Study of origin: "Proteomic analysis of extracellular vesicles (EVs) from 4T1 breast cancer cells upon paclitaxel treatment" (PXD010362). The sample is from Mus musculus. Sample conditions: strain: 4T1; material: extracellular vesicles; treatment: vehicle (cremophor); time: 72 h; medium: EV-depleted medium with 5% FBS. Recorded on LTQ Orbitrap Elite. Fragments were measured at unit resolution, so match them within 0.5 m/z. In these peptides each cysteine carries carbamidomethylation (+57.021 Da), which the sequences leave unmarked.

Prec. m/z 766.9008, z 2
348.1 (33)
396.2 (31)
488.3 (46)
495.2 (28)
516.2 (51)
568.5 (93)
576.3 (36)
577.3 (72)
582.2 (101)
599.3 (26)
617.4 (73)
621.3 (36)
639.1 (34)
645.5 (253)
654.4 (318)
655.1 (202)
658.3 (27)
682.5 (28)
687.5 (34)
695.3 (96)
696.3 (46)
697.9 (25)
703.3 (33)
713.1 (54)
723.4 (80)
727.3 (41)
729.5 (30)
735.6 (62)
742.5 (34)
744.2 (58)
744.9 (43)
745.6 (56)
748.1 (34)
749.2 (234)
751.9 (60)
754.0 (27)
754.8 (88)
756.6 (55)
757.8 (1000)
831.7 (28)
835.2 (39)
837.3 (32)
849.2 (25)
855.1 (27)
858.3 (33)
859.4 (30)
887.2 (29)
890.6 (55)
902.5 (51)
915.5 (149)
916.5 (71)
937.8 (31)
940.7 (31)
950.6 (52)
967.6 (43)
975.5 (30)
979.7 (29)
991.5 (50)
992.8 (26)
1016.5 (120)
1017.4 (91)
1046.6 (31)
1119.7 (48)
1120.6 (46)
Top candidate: none found
Measured neutral mass: 1531.787 Da